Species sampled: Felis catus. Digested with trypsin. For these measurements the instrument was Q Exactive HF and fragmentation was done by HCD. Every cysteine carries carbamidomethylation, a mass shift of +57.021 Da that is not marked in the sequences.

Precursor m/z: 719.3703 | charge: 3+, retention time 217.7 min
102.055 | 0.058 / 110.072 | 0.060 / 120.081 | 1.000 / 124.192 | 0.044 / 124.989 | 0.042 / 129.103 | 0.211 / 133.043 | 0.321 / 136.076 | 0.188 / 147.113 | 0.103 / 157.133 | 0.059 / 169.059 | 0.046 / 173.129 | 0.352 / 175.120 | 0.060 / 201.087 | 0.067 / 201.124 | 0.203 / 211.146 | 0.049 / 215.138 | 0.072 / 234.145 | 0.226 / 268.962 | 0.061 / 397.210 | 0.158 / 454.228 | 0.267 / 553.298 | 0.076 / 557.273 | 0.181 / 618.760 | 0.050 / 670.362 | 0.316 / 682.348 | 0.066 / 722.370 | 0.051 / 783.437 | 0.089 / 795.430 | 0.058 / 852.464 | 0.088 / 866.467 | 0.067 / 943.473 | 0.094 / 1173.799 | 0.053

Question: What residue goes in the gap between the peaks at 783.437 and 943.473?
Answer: The step is 160.036; cysteine (C) with carbamidomethylation has residue mass 160.031 and matches it.

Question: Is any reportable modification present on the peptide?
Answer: None.

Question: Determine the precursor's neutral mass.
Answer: Neutral mass: 2155.089 Da; formula: (m/z − 1.00728) × 3.

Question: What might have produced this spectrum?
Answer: IPVSCLICFAEALEVGYSK
Match probability: 99%

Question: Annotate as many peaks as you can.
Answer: 102.055 is immonium E | 120.081 is immonium F | 129.103 is y1-18 | 133.043 is immonium C(cam) | 136.076 is immonium Y | 147.113 is y1 | 201.087 is int AE | 211.146 is b2 | 234.145 is y2 | 397.210 is y3 | 454.228 is y4 | 553.298 is y5 | 557.273 is b5 | 670.362 is b6 | 682.348 is y6 | 783.437 is b7 | 795.430 is y7 | 866.467 is y8 | 943.473 is b8

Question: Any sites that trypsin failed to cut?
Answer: None.

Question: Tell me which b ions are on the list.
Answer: b2, b5, b6, b7 and b8.

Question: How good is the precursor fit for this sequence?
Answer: m/z calculated: 719.3637. Resulting error: +9.1 ppm.